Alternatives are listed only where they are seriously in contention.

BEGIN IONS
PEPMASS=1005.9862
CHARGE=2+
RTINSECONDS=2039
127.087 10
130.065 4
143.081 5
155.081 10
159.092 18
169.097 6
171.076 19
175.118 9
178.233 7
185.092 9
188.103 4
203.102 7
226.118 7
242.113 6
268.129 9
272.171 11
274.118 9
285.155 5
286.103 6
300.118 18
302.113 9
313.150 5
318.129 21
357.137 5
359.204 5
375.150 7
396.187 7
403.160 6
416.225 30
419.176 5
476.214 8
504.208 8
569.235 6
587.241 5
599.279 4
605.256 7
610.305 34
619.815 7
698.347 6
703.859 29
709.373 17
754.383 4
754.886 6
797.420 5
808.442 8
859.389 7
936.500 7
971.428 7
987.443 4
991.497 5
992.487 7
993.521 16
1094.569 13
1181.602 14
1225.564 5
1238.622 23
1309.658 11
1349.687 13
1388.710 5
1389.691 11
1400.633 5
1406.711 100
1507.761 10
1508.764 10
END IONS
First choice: TTDWTPAGSTGQVVH[+57.0215]GSPR
Probability correct: 0.90
Formula: C85H131N27O30; Matched intensity: 76%; Protein: Cartilage intermediate layer protein 1 (CILP, O75339); Species: Homo sapiens; Precursor neutral mass: 2009.958 Da
Peak identities:
175.118 y(1)
272.171 y(2)
359.204 y(3)
416.225 y(4)
610.305 y(5)
709.373 y(6)
808.442 y(7)
936.500 y(8)
993.521 y(9)
1094.569 y(10)
1181.602 y(11)
1238.622 y(12)
619.815 y(12)++
1309.658 y(13)
1406.711 y(14)
703.859 y(14)++
1507.761 y(15)
754.383 y(15)++
203.102 b(2)
318.129 b(3)
504.208 b(4)
605.256 b(5)
1388.710 y(14)-H2O
1389.691 y(14)-NH3
185.092 b(2)-H2O
300.118 b(3)-H2O
587.241 b(5)-H2O
476.214 a(4)
169.097 internal PA
226.118 internal PAG
242.113 internal GSP
274.118 internal DW-CO
285.155 internal GQV
302.113 internal DW
313.150 internal PAGS
403.160 internal TDW
159.092 imm. W
754.886 y(15)++ isotope
1508.764 y(15) isotope

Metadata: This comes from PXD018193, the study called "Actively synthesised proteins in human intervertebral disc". Material from Homo sapiens was analysed. Sample conditions: material: annulus fibrosus; treatment: ex vivo explant culture with heavy arginine and lysine in hypoxia (1% oxygen); time: 7 days; medium: arginine- and lysine-free alpha-MEM with 10% dialysed FBS, Arg6 and Lys4. Cleaved with trypsin. The instrument was Orbitrap Fusion Lumos, and the fragmentation method was HCD.